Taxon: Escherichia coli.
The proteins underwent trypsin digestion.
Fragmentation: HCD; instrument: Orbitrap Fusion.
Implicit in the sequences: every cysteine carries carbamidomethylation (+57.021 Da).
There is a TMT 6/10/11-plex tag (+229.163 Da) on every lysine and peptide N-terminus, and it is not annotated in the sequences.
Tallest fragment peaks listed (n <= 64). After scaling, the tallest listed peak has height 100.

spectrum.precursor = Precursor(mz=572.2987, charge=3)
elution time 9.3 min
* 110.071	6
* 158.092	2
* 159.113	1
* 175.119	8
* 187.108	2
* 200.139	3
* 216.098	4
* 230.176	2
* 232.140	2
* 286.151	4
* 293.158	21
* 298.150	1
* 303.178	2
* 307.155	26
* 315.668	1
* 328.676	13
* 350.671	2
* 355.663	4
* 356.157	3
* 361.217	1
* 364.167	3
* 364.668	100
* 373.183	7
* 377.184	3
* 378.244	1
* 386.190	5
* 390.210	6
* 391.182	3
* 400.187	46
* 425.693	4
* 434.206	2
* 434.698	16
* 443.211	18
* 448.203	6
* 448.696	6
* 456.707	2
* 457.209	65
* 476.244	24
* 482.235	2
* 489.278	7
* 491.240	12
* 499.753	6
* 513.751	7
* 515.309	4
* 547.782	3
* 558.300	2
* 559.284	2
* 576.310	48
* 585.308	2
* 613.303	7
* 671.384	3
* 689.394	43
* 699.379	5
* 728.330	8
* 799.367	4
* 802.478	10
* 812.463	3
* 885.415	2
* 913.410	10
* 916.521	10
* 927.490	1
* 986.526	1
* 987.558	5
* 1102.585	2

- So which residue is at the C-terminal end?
  It is arginine (R).

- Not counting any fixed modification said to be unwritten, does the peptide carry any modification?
  No modification to report.

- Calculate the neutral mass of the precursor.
  1713.874 Da, obtained as 3 × (m/z − 1.00728).

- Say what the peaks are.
  - 364.668: b4++
- 457.209: b6++
- 576.310: y5
- 400.187: b5++
- 689.394: y6
- 307.155: b3++
- 476.244: b2
- 913.410: b6
- 916.521: y8
- 802.478: y7
- 728.330: b4
- 175.119: y1
- 613.303: b3
- 513.751: b7++
- 489.278: y4
- 373.183: y3-NH3
- 448.203: b6-H2O++
- 110.071: imm. H
- 448.696: b6-NH3++
- 390.210: y3
- 987.558: y9
- 355.663: b4-H2O++
- 799.367: b5
- 216.098: int(SQ)
- 286.151: y2-NH3
- 391.182: b5-H2O++
- 671.384: y6-H2O
- 559.284: y5-NH3
- 585.308: a3
- 1102.585: y10
- 158.092: y1-NH3
- 558.300: y5-H2O
- 303.178: y2
- 885.415: a6
- 187.108: int(SV)
- 361.217: b1
- 298.150: b3-H2O++
- 159.113: int(SV-CO)

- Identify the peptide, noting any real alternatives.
  MDHDANIISVSQR
Conf.: 99%

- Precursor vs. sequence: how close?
  Compared with the calculated m/z (572.2963), the error amounts to +4.2 ppm.

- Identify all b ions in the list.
  b1, b2, b3, b4, b5, b6 and b7.

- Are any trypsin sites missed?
  It has none.

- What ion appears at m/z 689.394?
  The annotation at m/z 689.394 is y6, which stands for the last 6 residues (ISVSQR), charge 1+.